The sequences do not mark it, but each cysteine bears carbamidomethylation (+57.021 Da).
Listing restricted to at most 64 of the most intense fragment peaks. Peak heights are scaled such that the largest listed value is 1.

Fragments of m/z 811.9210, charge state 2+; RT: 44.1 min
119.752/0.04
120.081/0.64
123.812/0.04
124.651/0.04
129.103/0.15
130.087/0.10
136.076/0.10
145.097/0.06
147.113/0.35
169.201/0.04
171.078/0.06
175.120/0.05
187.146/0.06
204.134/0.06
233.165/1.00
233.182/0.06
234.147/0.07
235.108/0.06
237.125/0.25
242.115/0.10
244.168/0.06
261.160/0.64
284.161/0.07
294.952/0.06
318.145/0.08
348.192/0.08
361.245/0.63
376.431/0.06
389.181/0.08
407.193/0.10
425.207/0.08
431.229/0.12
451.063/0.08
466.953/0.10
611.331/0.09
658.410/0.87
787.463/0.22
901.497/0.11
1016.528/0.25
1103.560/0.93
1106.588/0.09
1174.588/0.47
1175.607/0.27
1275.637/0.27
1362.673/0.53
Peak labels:
233.17	a2
1103.56	y10
658.41	y6
261.16	b2
120.08	imm F
361.25	y3
1362.67	y13
1174.59	y11
147.11	y1
1275.64	y12
1016.53	y9
787.46	y7
129.10	y1-18
431.23	b4-18
901.50	y8
407.19	internal FSTA
130.09	y1-17
348.19	b3
235.11	internal FS
Peptide: IFSTASDNQ[+0.9840]PTVTIK
Assignment confidence: probable, 90%
Alternatives: IFSTASDN[+0.9840]QPTVTIK (outside chance, 10%)
Error: +4.6 ppm
Matched intensity: 78%
Cleavages seen: 10 of 14
Protein: Endoplasmic reticulum chaperone BiP (HSPA5, P11021)
Location: 450-464
Species: Homo sapiens
Observed mass: 1621.827 Da
Stretches of unproven order: I1-F2, P10-V12, T13-I14

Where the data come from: The sample was obtained from Homo sapiens. Fragmentation | HCD.